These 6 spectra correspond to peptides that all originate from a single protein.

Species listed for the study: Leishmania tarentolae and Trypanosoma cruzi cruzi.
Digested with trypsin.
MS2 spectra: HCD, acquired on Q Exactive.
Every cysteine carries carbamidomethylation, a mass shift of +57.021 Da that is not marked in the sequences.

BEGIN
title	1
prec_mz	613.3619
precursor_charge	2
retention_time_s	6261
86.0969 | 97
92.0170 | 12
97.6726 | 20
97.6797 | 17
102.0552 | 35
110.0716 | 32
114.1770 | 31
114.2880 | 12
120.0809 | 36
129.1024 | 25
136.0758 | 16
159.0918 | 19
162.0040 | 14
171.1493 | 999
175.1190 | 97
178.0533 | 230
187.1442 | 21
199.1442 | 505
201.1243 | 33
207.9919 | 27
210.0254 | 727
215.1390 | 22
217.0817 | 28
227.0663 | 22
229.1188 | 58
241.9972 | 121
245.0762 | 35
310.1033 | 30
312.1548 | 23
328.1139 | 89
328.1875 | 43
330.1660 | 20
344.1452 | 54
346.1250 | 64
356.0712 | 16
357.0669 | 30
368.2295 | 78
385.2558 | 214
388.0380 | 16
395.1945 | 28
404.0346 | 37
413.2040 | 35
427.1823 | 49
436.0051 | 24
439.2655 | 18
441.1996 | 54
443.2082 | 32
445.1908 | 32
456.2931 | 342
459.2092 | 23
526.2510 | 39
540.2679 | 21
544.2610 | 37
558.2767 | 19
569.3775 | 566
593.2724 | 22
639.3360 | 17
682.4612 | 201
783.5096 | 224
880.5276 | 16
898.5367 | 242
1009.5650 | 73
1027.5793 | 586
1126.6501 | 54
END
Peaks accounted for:
- 175.12: y1 +R
- 385.26: y3 +PL
- 456.29: y4 +A
- 569.38: y5 +L
- 682.46: y6 +I
- 783.51: y7 +T
- 898.54: y8 +D
- 1027.58: y9 +E
- 1126.65: y10 +V
- 199.14: b2 +VV
- 328.19: b3 +E
- 544.26: b5 +DT
- 368.23: y3-NH3
- 439.27: y4-NH3
- 880.53: y8-H2O
- 1009.57: y9-H2O
- 526.25: b5-H2O
- 639.34: b6-H2O
- 171.15: a2
- 187.14: int TI-CO
- 201.12: int VE-CO
- 215.14: int TI
- 217.08: int DT
- 227.07: int ED-H2O
- 229.12: int VE
- 245.08: int ED
- 312.15: int DTI-H2O
- 328.11: int EDT-H2O
- 330.17: int DTI
- 344.15: int VED
- 346.13: int EDT
- 445.19: int VEDT
- 459.21: int EDTI
- 86.10: imm L/I
- 102.06: imm E
Match: VVEDTILAPLR (confident, 99%)

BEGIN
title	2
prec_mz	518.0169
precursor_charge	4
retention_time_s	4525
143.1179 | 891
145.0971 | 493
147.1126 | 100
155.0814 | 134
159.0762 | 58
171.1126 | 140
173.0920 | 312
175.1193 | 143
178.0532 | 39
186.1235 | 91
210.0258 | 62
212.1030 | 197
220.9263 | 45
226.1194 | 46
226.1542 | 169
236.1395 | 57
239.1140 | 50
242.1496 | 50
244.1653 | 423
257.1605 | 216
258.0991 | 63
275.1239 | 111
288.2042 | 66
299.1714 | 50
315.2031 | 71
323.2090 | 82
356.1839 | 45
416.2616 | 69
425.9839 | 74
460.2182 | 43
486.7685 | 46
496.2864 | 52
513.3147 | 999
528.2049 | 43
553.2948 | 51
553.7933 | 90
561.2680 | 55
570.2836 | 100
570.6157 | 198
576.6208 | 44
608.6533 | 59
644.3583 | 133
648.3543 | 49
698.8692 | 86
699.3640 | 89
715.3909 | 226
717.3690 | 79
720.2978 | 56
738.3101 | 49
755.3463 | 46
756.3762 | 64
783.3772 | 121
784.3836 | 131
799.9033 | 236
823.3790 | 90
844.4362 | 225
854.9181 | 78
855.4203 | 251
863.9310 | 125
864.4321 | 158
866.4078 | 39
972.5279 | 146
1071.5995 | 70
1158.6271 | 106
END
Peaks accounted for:
- 175.12: y1 +R
- 288.20: y2 +L
- 416.26: y3 +Q
- 513.31: y4 +P
- 257.16: y4 2+
- 644.36: y5 +M
- 715.39: y6 +A
- 844.44: y7 +E
- 972.53: y8 +K
- 486.77: y8 2+
- 1071.60: y9 +V
- 1158.63: y10 +S
- 648.35: y11 2+ +H
- 698.87: y12 2+ +T
- 799.90: y14 2+ +SD
- 863.93: y15 2+ +Q
- 173.09: b2 +AT
- 496.29: y4-NH3
- 854.92: y15-H2O 2+
- 855.42: y15-NH3 2+
- 155.08: b2-H2O
- 212.10: b3-H2O
- 145.10: a2
- 143.12: int GI-CO
- 159.08: int TG
- 171.11: int GI
- 226.12: int PQ
- 239.11: int TH
- 242.15: int IQ
- 299.17: int GIQ
- 315.20: int SVK
- 864.43: y15 2+ M+1
Match: ATGIQSDTHSVKEAMPQLR (confident, 99%)

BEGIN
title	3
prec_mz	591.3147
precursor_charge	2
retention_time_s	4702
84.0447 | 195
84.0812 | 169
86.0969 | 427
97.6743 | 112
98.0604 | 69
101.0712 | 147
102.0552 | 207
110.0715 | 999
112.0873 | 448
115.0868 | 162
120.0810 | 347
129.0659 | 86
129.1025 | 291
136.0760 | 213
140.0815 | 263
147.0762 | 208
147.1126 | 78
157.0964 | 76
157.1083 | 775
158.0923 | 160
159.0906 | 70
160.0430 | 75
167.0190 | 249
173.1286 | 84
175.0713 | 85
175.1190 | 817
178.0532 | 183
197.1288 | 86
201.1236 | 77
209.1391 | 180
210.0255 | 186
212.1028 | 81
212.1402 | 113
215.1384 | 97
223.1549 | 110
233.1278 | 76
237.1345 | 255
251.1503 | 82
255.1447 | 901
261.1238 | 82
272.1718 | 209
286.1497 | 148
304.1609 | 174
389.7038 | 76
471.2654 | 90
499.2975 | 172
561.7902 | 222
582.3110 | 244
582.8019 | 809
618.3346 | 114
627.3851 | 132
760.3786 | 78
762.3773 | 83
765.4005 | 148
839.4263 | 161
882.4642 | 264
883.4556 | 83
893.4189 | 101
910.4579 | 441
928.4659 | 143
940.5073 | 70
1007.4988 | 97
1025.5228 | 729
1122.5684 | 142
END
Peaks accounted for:
- 175.12: y1 +R
- 272.17: y2 +P
- 471.27: y5 +AGA
- 618.33: y6 +F
- 765.40: y7 +F
- 928.47: y8 +Y
- 1025.52: y9 +P
- 839.43: b7
- 910.46: b8 +A
- 1007.50: b9 +P
- 157.11: y1-H2O
- 158.09: y1-NH3
- 255.14: y2-NH3
- 237.13: b2-NH3
- 893.42: b8-NH3
- 882.46: a8
- 582.31: precursor-H2O 2+
- 582.80: precursor-NH3 2+
- 101.07: int AG-CO
- 129.07: int AG
- 233.13: int PY-CO
- 261.12: int PY
- 112.09: imm R-NH3
- 120.08: imm F
- 136.08: imm Y
Match: RPYFFAGAPR (confident, 99%)

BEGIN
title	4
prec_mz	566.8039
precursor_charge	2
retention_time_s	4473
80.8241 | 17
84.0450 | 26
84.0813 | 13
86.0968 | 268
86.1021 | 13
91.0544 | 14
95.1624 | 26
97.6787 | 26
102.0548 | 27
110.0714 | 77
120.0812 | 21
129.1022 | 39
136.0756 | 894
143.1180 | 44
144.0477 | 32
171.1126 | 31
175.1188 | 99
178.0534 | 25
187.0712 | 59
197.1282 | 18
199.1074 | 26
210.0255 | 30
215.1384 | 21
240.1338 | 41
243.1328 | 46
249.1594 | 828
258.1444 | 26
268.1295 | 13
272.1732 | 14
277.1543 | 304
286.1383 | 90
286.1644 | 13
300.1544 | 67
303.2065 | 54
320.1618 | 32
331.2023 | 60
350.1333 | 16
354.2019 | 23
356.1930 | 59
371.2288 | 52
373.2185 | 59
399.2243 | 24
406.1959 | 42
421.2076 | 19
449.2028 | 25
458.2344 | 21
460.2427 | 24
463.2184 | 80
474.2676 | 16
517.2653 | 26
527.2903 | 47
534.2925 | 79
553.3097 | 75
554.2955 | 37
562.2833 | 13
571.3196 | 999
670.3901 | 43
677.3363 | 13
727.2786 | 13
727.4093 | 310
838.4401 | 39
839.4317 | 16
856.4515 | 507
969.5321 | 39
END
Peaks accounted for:
- 175.12: y1 +R
- 373.22: y3 +PT
- 474.27: y4 +T
- 571.32: y5 +P
- 286.16: y5 2+
- 670.39: y6 +V
- 727.41: y7 +G
- 856.45: y8 +E
- 969.53: y9 +L
- 277.15: b2 +YL
- 406.20: b3 +E
- 463.22: b4 +G
- 562.28: b5 +V
- 356.19: y3-NH3
- 553.31: y5-H2O
- 554.30: y5-NH3
- 838.44: y8-H2O
- 839.43: b8-H2O
- 249.16: a2
- 534.29: a5
- 171.11: int PT-CO
- 187.07: int EG
- 197.13: int VP
- 199.11: int PT
- 215.14: int LE-CO
- 243.13: int LE
- 268.13: int EGV-H2O
- 286.14: int EGV
- 300.15: int LEG
- 399.22: int LEGV
- 84.05: imm E-H2O
- 86.10: imm L/I
- 102.05: imm E
- 136.08: imm Y
Match: YLEGVPTPTR (confident, 99%)

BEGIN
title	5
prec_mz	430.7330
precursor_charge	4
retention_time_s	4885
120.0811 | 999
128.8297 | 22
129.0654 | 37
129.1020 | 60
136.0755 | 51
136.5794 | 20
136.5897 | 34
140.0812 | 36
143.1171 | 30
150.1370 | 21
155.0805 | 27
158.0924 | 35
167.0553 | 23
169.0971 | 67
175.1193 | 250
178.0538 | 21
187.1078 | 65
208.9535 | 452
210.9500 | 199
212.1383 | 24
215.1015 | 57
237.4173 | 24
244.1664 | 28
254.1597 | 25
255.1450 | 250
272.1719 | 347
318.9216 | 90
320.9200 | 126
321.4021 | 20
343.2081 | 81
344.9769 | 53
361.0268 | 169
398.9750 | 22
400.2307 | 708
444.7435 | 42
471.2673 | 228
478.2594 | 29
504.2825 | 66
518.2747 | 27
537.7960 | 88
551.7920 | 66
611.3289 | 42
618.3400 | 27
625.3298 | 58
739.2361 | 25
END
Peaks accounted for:
- 175.12: y1 +R
- 272.17: y2 +P
- 136.59: y2 2+
- 343.21: y3 +A
- 400.23: y4 +G
- 471.27: y5 +A
- 618.34: y6 +F
- 215.10: b2 +VD
- 478.26: b8 2+
- 551.79: b9 2+ +F
- 625.33: b10 2+ +F
- 158.09: y1-NH3
- 254.16: y2-H2O
- 255.15: y2-NH3
- 187.11: a2
- 129.07: int AG
- 169.10: int PA
- 120.08: imm F
- 136.08: imm Y
Match: VDPARRPYFFAGAPR (confident, 99%)

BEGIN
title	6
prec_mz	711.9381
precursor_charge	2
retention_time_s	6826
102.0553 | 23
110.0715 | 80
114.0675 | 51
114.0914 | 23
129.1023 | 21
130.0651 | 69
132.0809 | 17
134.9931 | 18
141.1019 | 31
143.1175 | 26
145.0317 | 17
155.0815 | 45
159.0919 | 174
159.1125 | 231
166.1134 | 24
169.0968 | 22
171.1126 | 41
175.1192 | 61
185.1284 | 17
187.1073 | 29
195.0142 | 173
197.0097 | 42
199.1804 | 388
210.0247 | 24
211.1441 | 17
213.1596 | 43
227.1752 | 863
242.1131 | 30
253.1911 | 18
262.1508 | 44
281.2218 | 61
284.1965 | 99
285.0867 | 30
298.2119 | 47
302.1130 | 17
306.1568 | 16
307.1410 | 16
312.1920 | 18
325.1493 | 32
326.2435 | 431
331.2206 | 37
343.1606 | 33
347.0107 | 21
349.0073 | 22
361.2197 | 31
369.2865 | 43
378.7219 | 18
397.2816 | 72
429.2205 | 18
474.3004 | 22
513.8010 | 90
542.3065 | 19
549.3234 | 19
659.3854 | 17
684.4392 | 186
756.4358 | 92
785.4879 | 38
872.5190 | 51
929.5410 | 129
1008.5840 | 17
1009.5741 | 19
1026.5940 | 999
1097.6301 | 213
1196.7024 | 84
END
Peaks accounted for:
- 175.12: y1 +R
- 262.15: y2 +S
- 361.22: y3 +V
- 474.30: y4 +L
- 684.44: y6 +PL
- 785.49: y7 +T
- 872.52: y8 +S
- 929.54: y9 +G
- 1026.59: y10 +P
- 513.80: y10 2+
- 1097.63: y11 +A
- 549.32: y11 2+
- 1196.70: y12 +V
- 227.18: b2 +LL
- 326.24: b3 +V
- 397.28: b4 +A
- 1008.58: y10-H2O
- 1009.57: y10-NH3
- 199.18: a2
- 369.29: a4
- 141.10: int AP-CO
- 143.12: int VA-CO
- 155.08: int PG
- 159.11: int VS-CO
- 169.10: int AP
- 171.11: int VA
- 187.11: int VS
- 211.14: int PL
- 213.16: int LV
- 242.11: int PGS
- 284.20: int LVA
- 312.19: int TPL
- 343.16: int PGST
Match: LLVAPGSTPLLVSR (confident, 99%)

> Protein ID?
Uncharacterized protein (LtaPh_3510900, A0A640KU04, Leishmania tarentolae).

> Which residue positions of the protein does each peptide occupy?
YLEGVPTPTR (20-29), VDPARRPYFFAGAPR (181-195), RPYFFAGAPR (186-195), VVEDTILAPLR (216-226), ATGIQSDTHSVKEAMPQLR (465-483), LLVAPGSTPLLVSR (648-661).

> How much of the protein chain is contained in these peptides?
Residues covered: 69; residues in the protein: 805; coverage: 9%.